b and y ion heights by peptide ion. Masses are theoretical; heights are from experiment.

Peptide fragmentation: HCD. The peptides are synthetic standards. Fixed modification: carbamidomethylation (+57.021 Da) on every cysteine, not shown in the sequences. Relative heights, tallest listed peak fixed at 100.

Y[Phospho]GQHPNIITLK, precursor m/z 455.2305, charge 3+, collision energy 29
147.113 ... 56 (y(1))
237.668 ... 2 (y(4)++)
260.197 ... 32 (y(2))
301.058 ... 11 (b(2))
361.245 ... 62 (y(3))
389.139 ... 9 (b(6)++)
399.758 ... 39 (y(7)++)
429.117 ... 3 (b(3))
445.681 ... 6 (b(7)++)
468.287 ... 56 (y(8)++)
474.329 ... 58 (y(4))
532.317 ... 7 (y(9)++)
560.827 ... 95 (y(10)++)
566.176 ... 30 (b(4))
587.413 ... 16 (y(5))
701.456 ... 16 (y(6))
777.272 ... 60 (b(6))
798.508 ... 100 (y(7))
890.356 ... 33 (b(7))
935.567 ... 7 (y(8))

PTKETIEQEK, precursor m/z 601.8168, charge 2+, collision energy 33
147.113 ... 22 (y(1))
199.108 ... 28 (b(2))
276.155 ... 13 (y(2))
327.203 ... 13 (b(3))
404.214 ... 12 (y(3))
456.245 ... 14 (b(4))
502.767 ... 38 (y(8)++)
533.257 ... 29 (y(4))
553.290 ... 33 (y(9)++)
557.293 ... 7 (b(5))
646.341 ... 19 (y(5))
670.377 ... 6 (b(6))
747.388 ... 68 (y(6))
799.420 ... 9 (b(7))
876.431 ... 100 (y(7))
1004.526 ... 65 (y(8))
1105.573 ... 41 (y(9))

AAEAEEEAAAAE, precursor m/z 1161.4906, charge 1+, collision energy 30
143.081 ... 14 (b(2))
272.124 ... 62 (b(3))
343.161 ... 70 (b(4))
472.204 ... 57 (b(5))
601.246 ... 65 (b(6))
730.289 ... 51 (b(7))
801.326 ... 100 (b(8))
872.363 ... 79 (b(9))
943.400 ... 30 (b(10))

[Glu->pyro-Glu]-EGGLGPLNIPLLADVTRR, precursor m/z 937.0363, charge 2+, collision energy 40
175.119 ... 37 (y(1))
331.220 ... 3 (y(2))
339.166 ... 22 (b(4))
396.188 ... 100 (b(5))
432.268 ... 2 (y(3))
493.241 ... 27 (b(6))
520.814 ... 27 (y(9)++)
531.336 ... 25 (y(4))
577.356 ... 6 (y(10)++)
606.325 ... 12 (b(7))
634.378 ... 4 (y(11)++)
646.363 ... 3 (y(5))
717.400 ... 3 (y(6))
720.367 ... 3 (b(8))
739.446 ... 6 (y(13)++)
767.957 ... 6 (y(14)++)
824.499 ... 3 (y(15)++)
830.484 ... 3 (y(7))
833.452 ... 11 (b(9))
853.010 ... 1 (y(16)++)
943.568 ... 2 (y(8))
1040.621 ... 19 (y(9))
1153.705 ... 2 (y(10))
1267.748 ... 2 (y(11))
1698.954 ... 1 (b(17))